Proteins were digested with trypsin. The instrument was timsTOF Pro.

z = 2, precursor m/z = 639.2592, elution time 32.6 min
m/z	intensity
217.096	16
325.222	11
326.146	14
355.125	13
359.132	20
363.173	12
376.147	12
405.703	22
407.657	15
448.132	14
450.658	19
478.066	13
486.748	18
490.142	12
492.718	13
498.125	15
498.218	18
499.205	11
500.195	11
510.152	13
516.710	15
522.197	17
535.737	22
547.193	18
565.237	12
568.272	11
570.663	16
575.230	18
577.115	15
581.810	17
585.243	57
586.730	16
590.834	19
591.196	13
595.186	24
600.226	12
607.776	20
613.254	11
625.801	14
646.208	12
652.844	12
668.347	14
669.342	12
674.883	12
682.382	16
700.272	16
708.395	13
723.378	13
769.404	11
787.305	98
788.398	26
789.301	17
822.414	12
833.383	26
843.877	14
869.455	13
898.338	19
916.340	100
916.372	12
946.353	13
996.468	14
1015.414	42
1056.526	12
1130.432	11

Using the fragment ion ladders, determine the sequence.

The precursor sits at m/z 639.2592 with charge 2+, so the neutral mass is 1276.504 Da.

Reading from the C-terminal end, the y series starts at water plus a proton (19.018):
y(n) 498.218: +479.200 = an open gap
y(n) 585.243: +87.025 = S
y(n) 700.272: +115.029 = D
y(n) 787.305: +87.033 = S
y(n) 916.340: +129.035 = E
y(n) 1015.414: +99.074 = V
y(n) 1130.432: +115.018 = D
Taking the last y ion from MH+ leaves 147.08 = F

These singly charged ions give only part of the sequence: FDVESDS<gap 479.200>.

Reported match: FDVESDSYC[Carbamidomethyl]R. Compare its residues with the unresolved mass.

479.200 = YC[Carbamidomethyl]R (calculated 479.195)
Peptide mass: 1276.503 Da (calculated).

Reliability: high, 99%
Annotation: y7 at 916.340 | y6 at 787.305 | y4 at 585.243 | y8 at 1015.414 | y7-H2O at 898.338 | y3 at 498.218 | y5 at 700.272 | y9 at 1130.432 | y8-H2O²⁺ at 499.205